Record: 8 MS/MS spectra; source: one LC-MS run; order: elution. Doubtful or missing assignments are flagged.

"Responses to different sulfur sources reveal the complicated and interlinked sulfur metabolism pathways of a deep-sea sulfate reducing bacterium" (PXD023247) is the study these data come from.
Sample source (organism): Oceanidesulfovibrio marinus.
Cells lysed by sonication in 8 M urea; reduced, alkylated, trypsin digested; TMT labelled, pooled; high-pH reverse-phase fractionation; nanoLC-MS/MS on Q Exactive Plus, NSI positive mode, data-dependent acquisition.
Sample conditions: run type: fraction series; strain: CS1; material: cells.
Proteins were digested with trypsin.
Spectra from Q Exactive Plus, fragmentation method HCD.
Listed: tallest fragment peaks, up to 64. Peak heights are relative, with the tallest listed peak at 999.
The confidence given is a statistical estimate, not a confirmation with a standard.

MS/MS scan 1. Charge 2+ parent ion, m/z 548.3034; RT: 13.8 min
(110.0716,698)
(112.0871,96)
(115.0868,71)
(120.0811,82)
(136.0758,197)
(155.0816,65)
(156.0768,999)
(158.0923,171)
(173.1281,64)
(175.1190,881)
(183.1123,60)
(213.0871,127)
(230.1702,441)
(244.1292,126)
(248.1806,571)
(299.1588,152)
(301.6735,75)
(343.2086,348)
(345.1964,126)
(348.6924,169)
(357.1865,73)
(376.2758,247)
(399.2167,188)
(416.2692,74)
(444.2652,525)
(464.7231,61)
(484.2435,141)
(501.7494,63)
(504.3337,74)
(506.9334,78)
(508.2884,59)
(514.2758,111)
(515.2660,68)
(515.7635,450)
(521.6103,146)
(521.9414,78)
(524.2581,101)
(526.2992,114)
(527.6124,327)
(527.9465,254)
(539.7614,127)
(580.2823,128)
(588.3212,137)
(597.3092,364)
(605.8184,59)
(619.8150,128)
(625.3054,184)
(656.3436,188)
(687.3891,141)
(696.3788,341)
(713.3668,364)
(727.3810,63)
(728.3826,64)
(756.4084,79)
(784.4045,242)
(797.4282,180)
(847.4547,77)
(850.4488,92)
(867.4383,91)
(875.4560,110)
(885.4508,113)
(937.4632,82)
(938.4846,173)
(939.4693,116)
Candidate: [+229.1629]-GATEVYAR
Confidence: 0.65
Interpreted peaks: imm(R-NH3) = 112.0871, imm(Y) = 136.0758, y1-NH3+ = 158.0923, y1+ = 175.1190, cleaved tag = 230.1702, y4+ = 508.2884, b4+ = 588.3212, b5+ = 687.3891, b6+ = 850.4488

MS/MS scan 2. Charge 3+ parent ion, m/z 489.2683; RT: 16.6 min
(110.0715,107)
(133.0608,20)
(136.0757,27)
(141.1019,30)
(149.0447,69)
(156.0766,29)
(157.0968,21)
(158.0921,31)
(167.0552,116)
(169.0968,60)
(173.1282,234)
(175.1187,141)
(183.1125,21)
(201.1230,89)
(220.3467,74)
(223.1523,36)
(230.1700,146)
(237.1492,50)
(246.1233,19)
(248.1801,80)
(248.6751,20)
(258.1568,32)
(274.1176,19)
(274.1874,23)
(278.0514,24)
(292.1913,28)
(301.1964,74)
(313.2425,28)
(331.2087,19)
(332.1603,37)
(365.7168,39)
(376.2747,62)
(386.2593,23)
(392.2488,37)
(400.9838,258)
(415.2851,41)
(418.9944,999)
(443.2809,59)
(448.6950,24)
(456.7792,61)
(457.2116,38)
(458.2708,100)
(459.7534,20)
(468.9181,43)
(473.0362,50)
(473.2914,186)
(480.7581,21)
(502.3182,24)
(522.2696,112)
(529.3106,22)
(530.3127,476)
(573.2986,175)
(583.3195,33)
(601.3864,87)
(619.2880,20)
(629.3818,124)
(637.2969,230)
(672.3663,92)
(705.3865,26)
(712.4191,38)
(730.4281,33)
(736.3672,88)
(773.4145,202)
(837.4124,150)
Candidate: DK[+229.1629]GVTVDTM[+15.9949]VR
Confidence: 0.99
Share of listed intensity explained: 45%; Bond coverage: 8 of 10
Interpreted peaks: y1-NH3+ = 158.0921, y1+ = 175.1187, cleaved tag = 230.1700, b2++ = 237.1492, y2+ = 274.1874, b5++ = 365.7168, y4-CH4SO+ = 458.2708, b2+ = 473.2914, a3+ = 502.3182, y4+ = 522.2696, b3+ = 530.3127, y5-CH4SO+ = 573.2986, a4+ = 601.3864, y5-H2O+ = 619.2880, b4+ = 629.3818, y5+ = 637.2969, y6-CH4SO+ = 672.3663, b5-H2O+ = 712.4191, b5+ = 730.4281, y6+ = 736.3672, y7-CH4SO+ = 773.4145, y7+ = 837.4124

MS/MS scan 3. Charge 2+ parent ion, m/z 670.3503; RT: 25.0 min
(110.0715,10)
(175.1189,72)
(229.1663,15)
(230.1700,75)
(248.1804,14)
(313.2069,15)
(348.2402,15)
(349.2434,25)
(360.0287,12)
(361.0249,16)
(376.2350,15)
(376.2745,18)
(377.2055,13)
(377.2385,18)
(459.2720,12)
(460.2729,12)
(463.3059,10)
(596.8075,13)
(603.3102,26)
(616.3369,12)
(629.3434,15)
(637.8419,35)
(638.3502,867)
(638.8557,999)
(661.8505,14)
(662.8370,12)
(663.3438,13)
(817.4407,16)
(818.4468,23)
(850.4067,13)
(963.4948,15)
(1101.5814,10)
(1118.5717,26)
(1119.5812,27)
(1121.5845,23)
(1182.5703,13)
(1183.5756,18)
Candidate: [+229.1629]-M[+15.9949]LGTVTGMER
Confidence: 0.70
Interpreted peaks: y1+ = 175.1189, cleaved tag = 230.1700, b1+ = 377.2055, parent-CH4SO++ = 638.3502, parent-CH4SO++ isotope = 638.8557, y8+ = 850.4067, y9+ = 963.4948, b9-CH4SO+ = 1101.5814

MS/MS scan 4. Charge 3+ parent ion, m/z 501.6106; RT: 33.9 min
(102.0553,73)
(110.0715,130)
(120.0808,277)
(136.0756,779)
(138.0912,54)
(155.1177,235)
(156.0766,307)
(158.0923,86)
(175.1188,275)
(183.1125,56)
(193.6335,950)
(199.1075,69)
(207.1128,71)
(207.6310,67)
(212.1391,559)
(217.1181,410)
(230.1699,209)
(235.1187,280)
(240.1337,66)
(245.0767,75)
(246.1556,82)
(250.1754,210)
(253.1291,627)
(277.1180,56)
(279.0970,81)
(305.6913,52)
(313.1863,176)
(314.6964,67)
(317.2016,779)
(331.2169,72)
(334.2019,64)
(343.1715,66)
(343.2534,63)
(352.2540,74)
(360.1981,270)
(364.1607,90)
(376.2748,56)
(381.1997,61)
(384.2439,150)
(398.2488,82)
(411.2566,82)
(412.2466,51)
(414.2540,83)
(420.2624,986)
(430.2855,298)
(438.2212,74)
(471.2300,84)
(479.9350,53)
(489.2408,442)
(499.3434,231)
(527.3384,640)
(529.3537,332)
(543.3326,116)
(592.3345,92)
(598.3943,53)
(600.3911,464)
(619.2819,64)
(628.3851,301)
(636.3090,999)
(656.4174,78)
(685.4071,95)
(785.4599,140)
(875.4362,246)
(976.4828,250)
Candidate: [+229.1629]-SPITGT[-18.0106]VFENAR
Confidence: 0.85
Share of listed intensity explained: 43%; Bond coverage: 10 of 11
Interpreted peaks: imm(E) = 102.0553, imm(F) = 120.0808, y1-NH3+ = 158.0923, y1+ = 175.1188, cleaved tag = 230.1699, internal GT[-18.0106]V = 240.1337, y2+ = 246.1556, b1+ = 317.2016, y3-NH3+ = 343.1715, y3+ = 360.1981, b2+ = 414.2540, y8++ = 438.2212, y4-H2O+ = 471.2300, y4+ = 489.2408, a3+ = 499.3434, b3+ = 527.3384, a4+ = 600.3911, y5-NH3+ = 619.2819, b4+ = 628.3851, y5+ = 636.3090, b5+ = 685.4071, y8+ = 875.4362, y9+ = 976.4828

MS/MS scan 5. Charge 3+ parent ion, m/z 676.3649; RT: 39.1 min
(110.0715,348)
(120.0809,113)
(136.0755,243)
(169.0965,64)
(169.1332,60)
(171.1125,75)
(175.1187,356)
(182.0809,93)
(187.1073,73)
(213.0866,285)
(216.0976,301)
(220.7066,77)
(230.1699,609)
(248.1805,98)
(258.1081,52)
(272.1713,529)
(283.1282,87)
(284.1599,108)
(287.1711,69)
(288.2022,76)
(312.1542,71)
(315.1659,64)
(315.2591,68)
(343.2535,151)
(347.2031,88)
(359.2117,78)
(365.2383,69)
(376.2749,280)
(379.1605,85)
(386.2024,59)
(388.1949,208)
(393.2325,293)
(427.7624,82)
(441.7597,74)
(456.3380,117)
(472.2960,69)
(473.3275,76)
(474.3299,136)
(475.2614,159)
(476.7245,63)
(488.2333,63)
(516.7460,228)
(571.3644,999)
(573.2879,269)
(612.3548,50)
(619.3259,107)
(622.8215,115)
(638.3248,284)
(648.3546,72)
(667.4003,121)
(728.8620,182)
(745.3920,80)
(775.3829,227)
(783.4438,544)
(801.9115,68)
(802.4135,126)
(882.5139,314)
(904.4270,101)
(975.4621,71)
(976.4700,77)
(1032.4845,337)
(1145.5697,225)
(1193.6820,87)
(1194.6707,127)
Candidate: [+229.1629]-ILDPN[+0.9840]VLGAEHYQTAR
Confidence: 0.98
Share of listed intensity explained: 63%; Bond coverage: 13 of 15
Interpreted peaks: imm(H) = 110.0715, imm(Y) = 136.0755, internal LG = 171.1125, y1+ = 175.1187, internal DP = 213.0866, cleaved tag = 230.1699, internal GAE = 258.1081, internal PN[+0.9840]V = 312.1542, a1+ = 315.2591, b1+ = 343.2535, y3+ = 347.2031, y6++ = 388.1949, b2+ = 456.3380, y4+ = 475.2614, y8++ = 488.2333, y9++ = 516.7460, b3+ = 571.3644, y10++ = 573.2879, y11++ = 622.8215, y5+ = 638.3248, y13++ = 728.8620, y6+ = 775.3829, b5+ = 783.4438, b6+ = 882.5139, y7+ = 904.4270, y8+ = 975.4621, y8+ isotope = 976.4700, y9+ = 1032.4845, y10+ = 1145.5697

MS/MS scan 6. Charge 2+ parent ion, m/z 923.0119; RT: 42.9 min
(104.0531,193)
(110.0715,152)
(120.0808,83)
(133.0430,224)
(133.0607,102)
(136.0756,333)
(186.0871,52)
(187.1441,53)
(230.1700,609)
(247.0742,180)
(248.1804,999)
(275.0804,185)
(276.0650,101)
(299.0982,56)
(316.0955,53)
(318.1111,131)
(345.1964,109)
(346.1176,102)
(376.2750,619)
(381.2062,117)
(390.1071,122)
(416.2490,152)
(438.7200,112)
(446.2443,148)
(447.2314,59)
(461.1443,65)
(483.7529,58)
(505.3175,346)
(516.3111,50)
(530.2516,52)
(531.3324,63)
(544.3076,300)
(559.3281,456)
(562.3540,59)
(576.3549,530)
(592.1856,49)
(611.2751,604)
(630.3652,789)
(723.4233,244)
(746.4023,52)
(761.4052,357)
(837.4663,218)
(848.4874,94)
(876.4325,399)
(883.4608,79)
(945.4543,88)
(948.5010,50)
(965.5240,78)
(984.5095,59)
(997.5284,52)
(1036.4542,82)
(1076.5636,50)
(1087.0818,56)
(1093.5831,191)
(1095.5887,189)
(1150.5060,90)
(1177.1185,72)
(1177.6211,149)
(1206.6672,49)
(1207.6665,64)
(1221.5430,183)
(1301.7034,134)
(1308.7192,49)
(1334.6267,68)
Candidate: [+229.1629]-WQPQLDSQAWK[+229.1629]
Confidence: 0.55
Interpreted peaks: cleaved tag = 230.1700, y1+ = 376.2750, b1+ = 416.2490, a2+ = 516.3111, b2+ = 544.3076, y2+ = 562.3540, y5+ = 848.4874, b6+ = 997.5284, y9+ = 1301.7034

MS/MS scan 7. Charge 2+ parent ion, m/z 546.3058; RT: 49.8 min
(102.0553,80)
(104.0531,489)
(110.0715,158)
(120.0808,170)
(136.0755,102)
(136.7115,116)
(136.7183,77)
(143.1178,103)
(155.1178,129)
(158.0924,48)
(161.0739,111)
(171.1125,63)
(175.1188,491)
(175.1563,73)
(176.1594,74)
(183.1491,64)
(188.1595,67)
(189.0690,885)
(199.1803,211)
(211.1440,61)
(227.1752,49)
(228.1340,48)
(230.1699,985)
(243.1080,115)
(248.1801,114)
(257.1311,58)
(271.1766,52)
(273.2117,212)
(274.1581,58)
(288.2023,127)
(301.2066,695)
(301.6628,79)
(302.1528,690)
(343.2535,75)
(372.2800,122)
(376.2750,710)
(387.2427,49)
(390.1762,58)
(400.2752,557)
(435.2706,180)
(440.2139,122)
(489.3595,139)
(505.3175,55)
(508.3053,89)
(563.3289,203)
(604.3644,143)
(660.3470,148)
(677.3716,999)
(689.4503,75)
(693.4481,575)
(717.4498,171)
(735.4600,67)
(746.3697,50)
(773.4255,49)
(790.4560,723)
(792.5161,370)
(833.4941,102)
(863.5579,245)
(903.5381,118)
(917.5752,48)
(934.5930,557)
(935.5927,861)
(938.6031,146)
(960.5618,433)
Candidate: MGLINQFLR
Confidence: 0.99
Share of listed intensity explained: 40%; Bond coverage: 8 of 8
Interpreted peaks: imm(M) = 104.0531, imm(F) = 120.0808, y1-NH3+ = 158.0924, a2+ = 161.0739, y1+ = 175.1188, b2+ = 189.0690, y2-NH3+ = 271.1766, a3+ = 274.1581, y2+ = 288.2023, b3+ = 302.1528, internal NQF = 390.1762, y3+ = 435.2706, y4+ = 563.3289, y5-NH3+ = 660.3470, y5+ = 677.3716, y6-NH3+ = 773.4255, y6+ = 790.4560, y7+ = 903.5381, y8+ = 960.5618

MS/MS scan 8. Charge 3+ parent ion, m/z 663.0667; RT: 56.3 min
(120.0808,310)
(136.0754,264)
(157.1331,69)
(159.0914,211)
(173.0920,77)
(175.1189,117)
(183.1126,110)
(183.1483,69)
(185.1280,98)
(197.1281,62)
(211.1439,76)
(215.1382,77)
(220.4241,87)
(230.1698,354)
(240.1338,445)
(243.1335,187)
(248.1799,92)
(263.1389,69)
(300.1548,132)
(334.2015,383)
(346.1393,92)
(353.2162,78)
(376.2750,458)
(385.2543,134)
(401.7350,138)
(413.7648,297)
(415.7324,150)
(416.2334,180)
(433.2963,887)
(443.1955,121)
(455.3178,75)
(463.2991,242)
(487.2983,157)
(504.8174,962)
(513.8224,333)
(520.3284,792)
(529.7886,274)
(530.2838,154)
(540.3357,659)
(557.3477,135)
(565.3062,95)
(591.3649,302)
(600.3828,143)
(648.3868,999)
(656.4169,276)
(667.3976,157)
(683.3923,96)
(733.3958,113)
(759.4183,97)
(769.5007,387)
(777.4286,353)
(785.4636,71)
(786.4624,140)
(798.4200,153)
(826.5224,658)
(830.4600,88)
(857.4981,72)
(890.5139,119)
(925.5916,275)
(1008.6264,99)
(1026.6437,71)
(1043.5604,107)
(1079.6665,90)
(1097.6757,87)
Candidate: [+229.1629]-LVDVLGVTALEGASGK[+229.1629]
Confidence: 0.99
Share of listed intensity explained: 48%; Bond coverage: 13 of 15; Peptide ends: one end was not made by the enzyme
Interpreted peaks: internal AL-CO = 157.1331, internal TA = 173.0920, internal AL = 185.1280, internal LE-CO = 215.1382, cleaved tag = 230.1698, internal LE = 243.1335, internal LEG = 300.1548, y1+ = 376.2750, y2+ = 433.2963, y3+ = 520.3284, b3+ = 557.3477, y4+ = 591.3649, y5+ = 648.3868, b4+ = 656.4169, y6-H2O+ = 759.4183, b5+ = 769.5007, y6+ = 777.4286, b6+ = 826.5224, y7+ = 890.5139, b7+ = 925.5916, b8-H2O+ = 1008.6264, b8+ = 1026.6437, b9-H2O+ = 1079.6665, b9+ = 1097.6757